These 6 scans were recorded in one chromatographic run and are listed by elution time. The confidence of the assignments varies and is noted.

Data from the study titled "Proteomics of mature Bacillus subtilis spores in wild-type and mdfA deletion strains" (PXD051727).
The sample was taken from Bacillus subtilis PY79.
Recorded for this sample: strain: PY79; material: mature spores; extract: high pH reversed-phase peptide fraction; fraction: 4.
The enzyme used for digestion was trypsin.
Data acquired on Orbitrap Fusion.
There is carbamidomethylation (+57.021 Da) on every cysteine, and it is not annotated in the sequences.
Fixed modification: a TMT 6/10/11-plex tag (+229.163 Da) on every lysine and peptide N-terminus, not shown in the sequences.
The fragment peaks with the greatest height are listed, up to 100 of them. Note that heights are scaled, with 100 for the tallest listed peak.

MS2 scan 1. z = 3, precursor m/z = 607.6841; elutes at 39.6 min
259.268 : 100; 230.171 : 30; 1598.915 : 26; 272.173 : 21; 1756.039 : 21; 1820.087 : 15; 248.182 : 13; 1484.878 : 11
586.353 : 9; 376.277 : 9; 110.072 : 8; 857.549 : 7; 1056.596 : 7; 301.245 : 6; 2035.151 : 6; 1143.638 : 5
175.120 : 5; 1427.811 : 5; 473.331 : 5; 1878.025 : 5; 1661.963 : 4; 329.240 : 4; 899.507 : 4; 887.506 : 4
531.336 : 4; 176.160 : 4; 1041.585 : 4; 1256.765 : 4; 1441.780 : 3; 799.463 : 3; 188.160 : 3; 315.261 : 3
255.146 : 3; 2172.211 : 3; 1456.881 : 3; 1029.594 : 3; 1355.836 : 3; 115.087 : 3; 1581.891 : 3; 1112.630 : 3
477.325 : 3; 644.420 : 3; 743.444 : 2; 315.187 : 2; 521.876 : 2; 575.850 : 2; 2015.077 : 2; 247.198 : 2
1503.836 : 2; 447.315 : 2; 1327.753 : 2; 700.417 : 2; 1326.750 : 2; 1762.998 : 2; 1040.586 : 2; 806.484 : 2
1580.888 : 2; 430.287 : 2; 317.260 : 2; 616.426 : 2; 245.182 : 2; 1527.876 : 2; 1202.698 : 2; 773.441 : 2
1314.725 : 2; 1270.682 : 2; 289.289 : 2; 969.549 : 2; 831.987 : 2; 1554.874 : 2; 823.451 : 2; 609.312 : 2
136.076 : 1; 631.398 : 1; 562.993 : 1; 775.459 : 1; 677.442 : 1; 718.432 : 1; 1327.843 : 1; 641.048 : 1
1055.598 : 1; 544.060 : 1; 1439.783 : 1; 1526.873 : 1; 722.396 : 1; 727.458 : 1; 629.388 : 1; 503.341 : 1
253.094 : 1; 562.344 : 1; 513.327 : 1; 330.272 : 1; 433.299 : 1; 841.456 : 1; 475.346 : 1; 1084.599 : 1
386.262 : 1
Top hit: VTTLM(+15.99)GDKVEPR selected as M+1
Est. probability: 90%
Protein: DNA topoisomerase 4 subunit B (parE, Q59192)
Peak assignments: y1 = 175.12 | cleaved tag = 230.17 | y2-NH3 = 255.15 | y2 = 272.17 | a1 = 301.25 | b1 = 329.24 | b2 = 430.29 | a3 = 503.34 | b3-H2O = 513.33 | b3 = 531.34 | a4 = 616.43 | b4 = 644.42 | b5-CH4SO = 727.46 | b5-H2O = 773.44 | y5 = 857.55 | b7-CH4SO = 899.51 | y7 = 1029.59 | y8-CH4SO = 1112.63 | b8-CH4SO = 1256.77 | b9-CH4SO = 1355.84 | y11-CH4SO = 1427.81 | b10-CH4SO = 1484.88

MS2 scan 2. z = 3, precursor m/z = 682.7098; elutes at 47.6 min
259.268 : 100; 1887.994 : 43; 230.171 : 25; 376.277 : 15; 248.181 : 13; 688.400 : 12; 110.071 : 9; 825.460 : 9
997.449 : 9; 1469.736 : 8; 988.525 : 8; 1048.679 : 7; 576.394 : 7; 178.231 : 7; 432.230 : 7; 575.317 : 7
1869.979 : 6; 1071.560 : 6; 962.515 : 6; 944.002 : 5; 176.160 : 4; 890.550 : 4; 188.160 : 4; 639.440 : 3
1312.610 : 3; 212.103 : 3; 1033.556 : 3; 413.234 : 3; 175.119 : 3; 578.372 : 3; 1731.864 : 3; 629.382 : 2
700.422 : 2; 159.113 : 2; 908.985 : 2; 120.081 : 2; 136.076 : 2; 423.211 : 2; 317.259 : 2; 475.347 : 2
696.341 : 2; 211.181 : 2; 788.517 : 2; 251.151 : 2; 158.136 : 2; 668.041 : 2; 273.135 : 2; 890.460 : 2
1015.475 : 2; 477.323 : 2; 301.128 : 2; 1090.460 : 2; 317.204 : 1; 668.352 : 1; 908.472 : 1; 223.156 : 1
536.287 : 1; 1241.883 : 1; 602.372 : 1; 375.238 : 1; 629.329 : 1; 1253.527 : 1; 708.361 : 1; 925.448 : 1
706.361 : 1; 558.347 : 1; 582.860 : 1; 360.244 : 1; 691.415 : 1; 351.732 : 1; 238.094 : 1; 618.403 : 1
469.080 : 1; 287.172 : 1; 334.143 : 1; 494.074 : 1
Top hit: SDTYWDKDTVK selected as M+1
Est. probability: 90%
Protein: Dipeptide-binding protein DppE (dppE, P26906)
Peak assignments: Y immonium = 136.08 | cleaved tag = 230.17 | b1 = 317.20 | y1 = 376.28 | b2 = 432.23 | y2 = 475.35 | y3 = 576.39 | y4 = 691.42 | b4 = 696.34 | b6 = 997.45 | y5 = 1048.68 | b8 = 1469.74

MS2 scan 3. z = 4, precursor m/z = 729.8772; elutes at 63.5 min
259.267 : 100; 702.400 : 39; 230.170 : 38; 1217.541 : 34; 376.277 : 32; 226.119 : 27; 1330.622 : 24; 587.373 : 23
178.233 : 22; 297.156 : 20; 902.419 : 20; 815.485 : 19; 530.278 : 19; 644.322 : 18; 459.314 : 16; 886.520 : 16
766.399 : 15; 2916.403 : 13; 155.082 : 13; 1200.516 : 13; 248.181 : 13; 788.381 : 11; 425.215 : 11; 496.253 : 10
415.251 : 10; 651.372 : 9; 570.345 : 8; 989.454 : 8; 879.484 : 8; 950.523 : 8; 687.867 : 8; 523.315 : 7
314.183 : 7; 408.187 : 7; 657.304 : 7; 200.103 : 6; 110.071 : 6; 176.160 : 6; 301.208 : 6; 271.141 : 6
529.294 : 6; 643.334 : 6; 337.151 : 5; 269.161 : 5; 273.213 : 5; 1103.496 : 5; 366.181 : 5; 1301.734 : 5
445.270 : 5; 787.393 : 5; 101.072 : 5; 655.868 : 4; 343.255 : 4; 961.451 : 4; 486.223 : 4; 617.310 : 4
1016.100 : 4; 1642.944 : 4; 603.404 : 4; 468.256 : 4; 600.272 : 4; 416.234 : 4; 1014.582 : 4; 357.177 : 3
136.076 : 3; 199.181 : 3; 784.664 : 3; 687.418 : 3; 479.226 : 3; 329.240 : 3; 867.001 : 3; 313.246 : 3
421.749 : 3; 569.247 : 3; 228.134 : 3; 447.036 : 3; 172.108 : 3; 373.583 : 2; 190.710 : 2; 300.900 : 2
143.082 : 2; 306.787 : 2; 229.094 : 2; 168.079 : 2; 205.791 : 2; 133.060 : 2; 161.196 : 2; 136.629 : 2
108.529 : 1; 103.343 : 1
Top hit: ANN(+0.98)NSGNSNNLLVPGAAQAIDQM(+15.99)K
Est. probability: 55%
Could also be: ANNN(+0.98)SGNSNNLLVPGAAQAIDQM(+15.99)K 25%; AN(+0.98)NNSGNSNNLLVPGAAQAIDQM(+15.99)K 15%
Localization is not certain.
Protein: Small, acid-soluble spore protein A (sspA, P04831)
Peak assignments for the leading candidate: Q immonium = 101.07 | int GAA = 200.10 | int PGA = 226.12 | cleaved tag = 230.17 | int AAQ = 271.14 | a1 = 273.21 | int PGAA = 297.16 | b1 = 301.21 | int IDQ = 357.18 | y1 = 376.28 | b2 = 415.25 | int PGAAQ = 425.22 | y2-CH4SO = 459.31 | int PGAAQA = 496.25 | y2 = 523.32 | b3 = 530.28 | y3-CH4SO = 587.37 | b4 = 644.32 | y3 = 651.37 | y11-CH4SO++ = 655.87 | y11++ = 687.87 | y4-CH4SO = 702.40 | y4 = 766.40 | b6 = 788.38 | y5-CH4SO = 815.49 | y5 = 879.48 | y6-CH4SO = 886.52 | b7 = 902.42 | y6 = 950.52 | a8 = 961.45 | b8 = 989.45 | y7-CH4SO = 1014.58 | b9 = 1103.50 | b10-NH3 = 1200.52 | b10 = 1217.54 | b11 = 1330.62

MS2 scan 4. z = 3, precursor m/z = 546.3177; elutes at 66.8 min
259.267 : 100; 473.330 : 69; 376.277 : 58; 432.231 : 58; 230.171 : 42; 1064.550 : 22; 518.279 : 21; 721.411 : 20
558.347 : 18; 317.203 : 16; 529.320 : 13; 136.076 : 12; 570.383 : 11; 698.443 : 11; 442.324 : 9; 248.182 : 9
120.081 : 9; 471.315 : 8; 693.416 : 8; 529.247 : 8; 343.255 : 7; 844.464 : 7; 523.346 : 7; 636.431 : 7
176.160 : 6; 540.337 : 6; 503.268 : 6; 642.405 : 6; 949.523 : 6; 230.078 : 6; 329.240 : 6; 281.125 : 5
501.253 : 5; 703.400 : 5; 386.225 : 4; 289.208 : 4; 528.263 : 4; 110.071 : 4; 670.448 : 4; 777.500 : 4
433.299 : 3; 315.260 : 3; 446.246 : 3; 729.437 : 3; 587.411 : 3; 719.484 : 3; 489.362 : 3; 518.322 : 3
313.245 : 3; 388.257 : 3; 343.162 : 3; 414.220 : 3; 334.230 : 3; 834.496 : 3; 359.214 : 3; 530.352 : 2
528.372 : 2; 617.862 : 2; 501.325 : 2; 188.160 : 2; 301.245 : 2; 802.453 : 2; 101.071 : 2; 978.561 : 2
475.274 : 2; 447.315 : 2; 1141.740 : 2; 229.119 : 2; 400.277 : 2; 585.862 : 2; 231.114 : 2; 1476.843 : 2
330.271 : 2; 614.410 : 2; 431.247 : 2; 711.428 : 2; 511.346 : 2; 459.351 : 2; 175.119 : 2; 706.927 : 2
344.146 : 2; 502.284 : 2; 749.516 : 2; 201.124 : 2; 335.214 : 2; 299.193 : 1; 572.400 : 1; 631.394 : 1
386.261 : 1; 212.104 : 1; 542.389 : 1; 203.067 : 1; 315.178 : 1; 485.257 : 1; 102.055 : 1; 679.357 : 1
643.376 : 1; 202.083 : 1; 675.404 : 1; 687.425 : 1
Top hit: LQSYIDDVPK selected as M+1
Est. probability: 99%
Protein: Septation ring formation regulator EzrA (ezrA, O34894)
Peak assignments: Q immonium = 101.07 | Y immonium = 136.08 | cleaved tag = 230.17 | a1 = 315.26 | y4-H2O++ = 335.21 | b1 = 343.26 | int IDD = 344.15 | y1 = 376.28 | b2 = 471.32 | y2 = 473.33 | a3 = 530.35 | b3-H2O = 540.34 | b3 = 558.35 | y3 = 572.40 | y4 = 687.43 | a4 = 693.42 | b4-H2O = 703.40 | b4 = 721.41 | y5 = 802.45 | b5 = 834.50 | b6 = 949.52 | b7 = 1064.55

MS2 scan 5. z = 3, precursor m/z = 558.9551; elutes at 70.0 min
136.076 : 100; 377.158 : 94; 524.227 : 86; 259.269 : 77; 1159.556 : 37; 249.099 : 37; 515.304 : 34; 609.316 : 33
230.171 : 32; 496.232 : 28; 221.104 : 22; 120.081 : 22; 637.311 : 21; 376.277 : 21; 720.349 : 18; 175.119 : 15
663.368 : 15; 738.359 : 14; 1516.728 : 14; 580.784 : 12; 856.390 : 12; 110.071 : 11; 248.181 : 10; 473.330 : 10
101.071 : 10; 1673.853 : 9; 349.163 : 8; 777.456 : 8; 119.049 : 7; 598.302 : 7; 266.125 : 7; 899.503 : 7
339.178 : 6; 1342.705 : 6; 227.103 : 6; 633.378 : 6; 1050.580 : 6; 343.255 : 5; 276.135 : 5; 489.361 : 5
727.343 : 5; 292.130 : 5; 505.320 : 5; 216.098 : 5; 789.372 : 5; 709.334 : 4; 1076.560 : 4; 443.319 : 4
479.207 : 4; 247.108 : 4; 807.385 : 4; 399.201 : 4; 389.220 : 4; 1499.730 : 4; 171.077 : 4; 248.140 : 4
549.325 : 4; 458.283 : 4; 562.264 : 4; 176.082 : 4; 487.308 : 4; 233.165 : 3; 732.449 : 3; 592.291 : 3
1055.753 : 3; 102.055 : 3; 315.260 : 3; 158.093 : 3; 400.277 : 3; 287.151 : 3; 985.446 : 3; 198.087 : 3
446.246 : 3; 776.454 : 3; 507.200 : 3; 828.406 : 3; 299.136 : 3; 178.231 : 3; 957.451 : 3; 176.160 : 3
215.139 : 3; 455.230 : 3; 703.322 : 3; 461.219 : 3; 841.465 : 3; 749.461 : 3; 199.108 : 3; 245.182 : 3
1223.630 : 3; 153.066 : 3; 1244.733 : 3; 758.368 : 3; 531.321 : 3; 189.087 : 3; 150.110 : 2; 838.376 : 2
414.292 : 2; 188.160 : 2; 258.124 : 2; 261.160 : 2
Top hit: LGDFREEFFER selected as M+1
Est. probability: 99%
Protein: Queuine tRNA-ribosyltransferase (tgt, O32053)
Peak assignments: E immonium = 102.06 | F immonium = 120.08 | y1-NH3 = 158.09 | y1 = 175.12 | cleaved tag = 230.17 | a1 = 315.26 | b1 = 343.26 | b2 = 400.28 | a3 = 487.31 | b3 = 515.30 | y4 = 598.30 | y5-H2O = 709.33 | y5 = 727.34 | y6-H2O = 838.38 | y6 = 856.39 | b7 = 1076.56 | y8 = 1159.56 | b8 = 1223.63 | b10 = 1499.73 | prec = 1673.85

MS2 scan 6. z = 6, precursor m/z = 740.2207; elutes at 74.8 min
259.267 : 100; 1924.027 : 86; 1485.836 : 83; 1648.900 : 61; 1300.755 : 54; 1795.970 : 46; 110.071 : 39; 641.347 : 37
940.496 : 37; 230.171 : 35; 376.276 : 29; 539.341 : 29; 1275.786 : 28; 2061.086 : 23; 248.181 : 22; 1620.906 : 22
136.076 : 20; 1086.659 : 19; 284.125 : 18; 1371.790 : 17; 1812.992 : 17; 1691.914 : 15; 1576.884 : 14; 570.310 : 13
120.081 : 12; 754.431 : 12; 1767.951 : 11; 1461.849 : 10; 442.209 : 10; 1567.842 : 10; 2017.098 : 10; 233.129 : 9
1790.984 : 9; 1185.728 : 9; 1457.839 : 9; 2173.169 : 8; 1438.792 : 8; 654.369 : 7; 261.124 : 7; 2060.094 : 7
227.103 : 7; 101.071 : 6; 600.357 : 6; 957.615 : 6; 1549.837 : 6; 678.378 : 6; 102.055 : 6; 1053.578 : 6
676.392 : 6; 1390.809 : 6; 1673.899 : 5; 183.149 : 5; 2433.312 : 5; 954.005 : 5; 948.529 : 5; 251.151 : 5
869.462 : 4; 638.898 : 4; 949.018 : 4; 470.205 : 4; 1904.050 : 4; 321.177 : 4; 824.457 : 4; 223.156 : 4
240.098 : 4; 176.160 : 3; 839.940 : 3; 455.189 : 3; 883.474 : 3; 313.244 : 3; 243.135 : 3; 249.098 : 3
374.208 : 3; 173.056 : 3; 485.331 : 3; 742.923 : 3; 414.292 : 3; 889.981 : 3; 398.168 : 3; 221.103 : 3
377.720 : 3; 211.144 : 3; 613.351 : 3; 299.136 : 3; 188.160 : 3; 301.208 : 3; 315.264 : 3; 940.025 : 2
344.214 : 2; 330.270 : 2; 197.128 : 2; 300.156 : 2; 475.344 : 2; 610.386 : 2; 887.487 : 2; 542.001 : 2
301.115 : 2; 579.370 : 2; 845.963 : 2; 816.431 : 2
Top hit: ALADKEVDANYFQHIPYLEQEM(+15.99)KENTDYK selected as M+1
Est. probability: 90%
Could also be: ALADKEVDANYFQHIPYLEQ(+0.98)EM(+15.99)KENTDYK 10%
The 1 Da shift has two readings: isotope or deamidation.
Protein: Methionine-binding lipoprotein MetQ (metQ, O32167)
Peak assignments for the leading candidate: Q immonium = 101.07 | E immonium = 102.06 | H immonium = 110.07 | F immonium = 120.08 | Y immonium = 136.08 | int IP-CO = 183.15 | int IP = 211.14 | int HI-CO = 223.16 | cleaved tag = 230.17 | int PY-CO = 233.13 | int LE = 243.14 | int HI = 251.15 | int PY = 261.12 | int LAD = 300.16 | int DAN = 301.12 | b1 = 301.21 | int IPY = 374.21 | y1 = 376.28 | b2 = 414.29 | b3 = 485.33 | y2 = 539.34 | b4 = 600.36 | y3 = 654.37 | y7++ = 678.38 | y9++ = 816.43 | y5 = 869.46 | b12-NH3++ = 889.98 | b13-NH3++ = 954.01 | b5 = 957.62 | b6 = 1086.66 | b7 = 1185.73 | b8 = 1300.76 | b9 = 1371.79 | y8-CH4SO = 1438.79 | a10 = 1457.84 | b10 = 1485.84 | y9-CH4SO = 1567.84 | a11 = 1620.91 | b11 = 1648.90 | b12 = 1795.97 | b13 = 1924.03 | b14 = 2061.09